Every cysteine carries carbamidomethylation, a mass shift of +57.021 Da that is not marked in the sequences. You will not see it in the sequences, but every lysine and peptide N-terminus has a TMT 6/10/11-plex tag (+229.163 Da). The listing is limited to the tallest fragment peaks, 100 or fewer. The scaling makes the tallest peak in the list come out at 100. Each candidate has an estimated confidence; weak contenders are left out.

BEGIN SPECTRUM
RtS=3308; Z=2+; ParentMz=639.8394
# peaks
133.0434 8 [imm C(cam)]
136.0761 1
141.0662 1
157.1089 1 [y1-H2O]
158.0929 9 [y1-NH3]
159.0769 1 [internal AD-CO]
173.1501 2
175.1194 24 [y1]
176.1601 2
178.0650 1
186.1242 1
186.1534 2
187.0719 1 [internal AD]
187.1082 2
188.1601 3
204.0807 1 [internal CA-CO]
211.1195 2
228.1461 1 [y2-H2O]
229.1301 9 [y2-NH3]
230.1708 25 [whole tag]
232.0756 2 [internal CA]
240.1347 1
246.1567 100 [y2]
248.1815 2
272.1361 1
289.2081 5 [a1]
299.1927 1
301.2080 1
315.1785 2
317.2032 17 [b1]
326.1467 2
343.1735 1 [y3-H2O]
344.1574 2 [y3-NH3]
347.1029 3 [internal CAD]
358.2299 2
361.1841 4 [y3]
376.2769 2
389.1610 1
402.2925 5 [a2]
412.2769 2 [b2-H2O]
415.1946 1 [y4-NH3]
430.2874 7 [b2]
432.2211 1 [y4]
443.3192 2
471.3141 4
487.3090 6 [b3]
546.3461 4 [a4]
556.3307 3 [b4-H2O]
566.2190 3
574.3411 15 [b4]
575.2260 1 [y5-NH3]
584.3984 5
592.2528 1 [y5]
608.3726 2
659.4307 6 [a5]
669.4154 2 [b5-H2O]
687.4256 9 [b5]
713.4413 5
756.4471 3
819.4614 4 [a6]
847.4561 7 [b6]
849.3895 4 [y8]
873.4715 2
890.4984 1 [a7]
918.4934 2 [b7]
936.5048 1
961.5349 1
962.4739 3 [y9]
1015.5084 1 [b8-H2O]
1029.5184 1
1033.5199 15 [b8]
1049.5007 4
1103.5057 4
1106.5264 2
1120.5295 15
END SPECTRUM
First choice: SIGSLCADAR
P(correct): 0.99
Formula: C49[13C]4H92N15[15N]O18S
Calculated monoisotopic mass: 1277.6601 Da
Precursor mass error: +3.3 ppm
Cleavages seen: 9 of 9
Protein match: Myelin proteolipid protein (Plp1, P60202)
Residues: 196-205
Species: Mus musculus
Termini: one end was not made by the enzyme
Order not shown by the fragments: none

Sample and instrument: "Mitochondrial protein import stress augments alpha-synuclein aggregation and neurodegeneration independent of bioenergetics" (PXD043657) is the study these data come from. Biological source: Mus musculus. Mouse model of Parkinson disease expressing A53T alpha-synuclein was compared with the same model carrying a mild mitochondrial protein import clogger (Ant1 mutant). Detergent-insoluble fractions of spinal cord were analysed by TMT proteomics to find co-aggregating mitochondrial proteins. The sample: material: spinal cord, Triton X-100 insoluble fraction; extract: 0.5% Triton X-100 insoluble fraction. Protease: trypsin. Which instrument? Orbitrap Fusion Lumos.